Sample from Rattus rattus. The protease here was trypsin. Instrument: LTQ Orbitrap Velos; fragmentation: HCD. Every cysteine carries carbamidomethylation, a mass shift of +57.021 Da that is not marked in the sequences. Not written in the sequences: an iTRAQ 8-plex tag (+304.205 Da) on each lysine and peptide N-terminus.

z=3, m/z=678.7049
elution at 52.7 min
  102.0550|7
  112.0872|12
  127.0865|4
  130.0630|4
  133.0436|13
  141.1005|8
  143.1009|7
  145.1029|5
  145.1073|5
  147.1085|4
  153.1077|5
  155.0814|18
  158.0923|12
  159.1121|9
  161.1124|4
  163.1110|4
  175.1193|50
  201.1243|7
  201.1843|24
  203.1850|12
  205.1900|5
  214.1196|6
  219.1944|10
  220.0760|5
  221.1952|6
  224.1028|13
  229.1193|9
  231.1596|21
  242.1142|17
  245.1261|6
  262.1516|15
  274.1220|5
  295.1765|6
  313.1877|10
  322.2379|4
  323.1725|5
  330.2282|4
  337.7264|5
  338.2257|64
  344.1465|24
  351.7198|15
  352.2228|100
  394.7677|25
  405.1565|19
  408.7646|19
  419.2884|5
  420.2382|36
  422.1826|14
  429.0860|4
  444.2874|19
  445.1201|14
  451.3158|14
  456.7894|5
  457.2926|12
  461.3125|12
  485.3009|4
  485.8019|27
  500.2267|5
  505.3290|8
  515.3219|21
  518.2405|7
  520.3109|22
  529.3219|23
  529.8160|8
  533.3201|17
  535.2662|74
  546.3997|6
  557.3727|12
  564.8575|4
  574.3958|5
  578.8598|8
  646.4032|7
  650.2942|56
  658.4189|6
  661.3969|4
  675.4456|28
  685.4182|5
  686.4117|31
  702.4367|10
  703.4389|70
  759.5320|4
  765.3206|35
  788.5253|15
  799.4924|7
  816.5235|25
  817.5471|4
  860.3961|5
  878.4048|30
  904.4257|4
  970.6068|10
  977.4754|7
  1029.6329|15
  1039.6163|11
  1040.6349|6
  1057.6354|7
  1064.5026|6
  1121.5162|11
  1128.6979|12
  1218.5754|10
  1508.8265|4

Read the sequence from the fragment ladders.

The precursor has m/z 678.7049 and charge 3+, which gives a neutral mass of 2033.093 Da.

Start at 19.018 (water plus a proton) and follow the y series from the C-terminus:
y1 175.1193: +156.1015 = R
y2 262.1516: +87.0323 = S
y3 422.1826: +160.0310 = C(+57.02)
y4 535.2662: +113.0836 = L/I
y5 650.2942: +115.0280 = D
y6 765.3206: +115.0264 = D
y7 878.4048: +113.0842 = L/I
y8 977.4754: +99.0706 = V
y9 1064.5026: +87.0272 = S
y10 1121.5162: +57.0136 = G
y11 1218.5754: +97.0592 = P
From the final y ion to the full peptide (MH+): 815.52 = a gap, not read here

From the N-terminus, the b series, with one proton (1.007) as its origin:
b1 461.3125: +460.3052 = R with the terminal +304.21
b2 574.3958: +113.0833 = L/I
b3 703.4389: +129.0431 = E
b4 816.5235: +113.0846 = L/I
b6 970.6068: +154.0833 = a gap that may be G + P (this step gives no order)
b7 1057.6354: +87.0286 = S

Calculated mass 2033.088 Da; matched peptide RLEIPGSVLDDLCSR. These steps cannot tell L from I.

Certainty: secure, 99%
Peak labels: y1 +R (175.1193); y2 +S (262.1516); y3 +C (422.1826); y4 +L (535.2662); y5 +D (650.2942); y6 +D (765.3206); y7 +L (878.4048); y8 +V (977.4754); y9 +S (1064.5026); y10 +G (1121.5162); y11 +P (1218.5754); b1 +R (461.3125); b1(2+) (231.1596); b2 +L (574.3958); b3 +E (703.4389); b3(2+) (352.2228); b4 +I (816.5235); b4(2+) (408.7646); b5(2+) +P (457.2926); b6 +G (970.6068); b6(2+) (485.8019); b7 +S (1057.6354); b7(2+) (529.3219); b8(2+) +V (578.8598); y1-NH3 (158.0923); y2-NH3 (245.1261); y3-NH3 (405.1565); y4-NH3 (518.2405); y7-H2O (860.3961); b2-NH3 (557.3727); b3-H2O (685.4182); b3-NH3 (686.4117); b4-NH3 (799.4924); b7-H2O (1039.6163); b7-H2O(2+) (520.3109); a2 (546.3997); a3 (675.4456); a4 (788.5253); a7 (1029.6329); int(PG-CO) (127.0865); int(PG) (155.0814); int(LD-CO) (201.1243); int(PGS-H2O) (224.1028); int(LD) (229.1193); int(PGS) (242.1142); int(LC) (274.1220); int(LDD) (344.1465); imm(E) (102.0550); imm(R-NH3) (112.0872); imm(C(cam)) (133.0436); b7(2+)+i (529.8160); b7-H2O+i (1040.6349)